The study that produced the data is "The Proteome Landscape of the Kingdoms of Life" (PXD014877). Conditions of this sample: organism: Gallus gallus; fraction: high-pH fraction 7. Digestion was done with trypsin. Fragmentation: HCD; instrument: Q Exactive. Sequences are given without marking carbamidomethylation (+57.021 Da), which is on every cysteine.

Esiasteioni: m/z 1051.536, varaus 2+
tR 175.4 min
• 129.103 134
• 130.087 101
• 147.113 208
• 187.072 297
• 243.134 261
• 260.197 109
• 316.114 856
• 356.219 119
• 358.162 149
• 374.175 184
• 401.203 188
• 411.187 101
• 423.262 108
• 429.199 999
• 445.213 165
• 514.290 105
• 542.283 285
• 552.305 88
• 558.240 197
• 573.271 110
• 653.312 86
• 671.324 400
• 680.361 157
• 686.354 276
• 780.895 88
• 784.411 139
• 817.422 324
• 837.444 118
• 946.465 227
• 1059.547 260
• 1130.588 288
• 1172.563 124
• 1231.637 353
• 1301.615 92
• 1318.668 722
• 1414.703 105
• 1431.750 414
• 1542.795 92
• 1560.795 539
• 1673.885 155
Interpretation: ADELIELSTALEHQEYIK, very strong
PTMs: none | Matched intensity: 87% | Bond coverage: 16 of 17 | Observed mass: 2101.057 Da | Termini: one end was not made by the enzyme | Residues whose order the peaks leave open: A1-D2
Peak annotations: y1 147.11; y2 260.20; y3 423.26; y4 552.31; y5 680.36; y6 817.42; y7 946.47; y8 1059.55; y9 1130.59; y10 1231.64; y11 1318.67; y12 1431.75; y13 1560.80; y13^2+ 780.90; y14 1673.89; y14^2+ 837.44; b2 187.07; b3 316.11; b4 429.20; b5 542.28; b6 671.32; b7 784.41; y1-18 129.10; y1-17 130.09; y13-18 1542.80; b4-18 411.19; b6-18 653.31; a4 401.20; a5 514.29; int EL 243.13; int ELI 356.22; int DEL 358.16